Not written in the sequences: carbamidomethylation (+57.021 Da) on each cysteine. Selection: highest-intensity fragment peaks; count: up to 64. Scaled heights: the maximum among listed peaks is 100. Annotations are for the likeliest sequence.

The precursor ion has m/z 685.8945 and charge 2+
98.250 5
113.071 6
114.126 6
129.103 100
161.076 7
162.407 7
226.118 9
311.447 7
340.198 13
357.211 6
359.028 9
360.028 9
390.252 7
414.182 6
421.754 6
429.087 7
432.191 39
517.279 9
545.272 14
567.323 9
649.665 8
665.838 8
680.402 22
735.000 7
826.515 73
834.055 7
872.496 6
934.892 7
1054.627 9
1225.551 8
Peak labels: y1-H2O at 129.103, a2 at 161.076, int. PGGK at 340.198, y3-NH3 at 357.211, b4-H2O at 414.182, b4 at 432.191, a5 at 517.279, b5 at 545.272, int. PGGKIN at 567.323, y8 at 826.515, y10 at 1054.627
Sequences that fit:
- GMKDIPGGKINIK (0.90)
Calculated mass: 1369.7752 Da; Error: -0.5 ppm; Backbone bonds with an ion: 3 of 12; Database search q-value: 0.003; Precursor neutral mass: 1369.774 Da; Stretches of unproven order: G1-K3, P6-K13

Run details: The origin of the sample is Salmo salar. Conditions of this sample: material: skin mucus; time: 7 weeks of feeding. Protein digestion was performed with trypsin. Instrument: Q Exactive; fragmentation: HCD.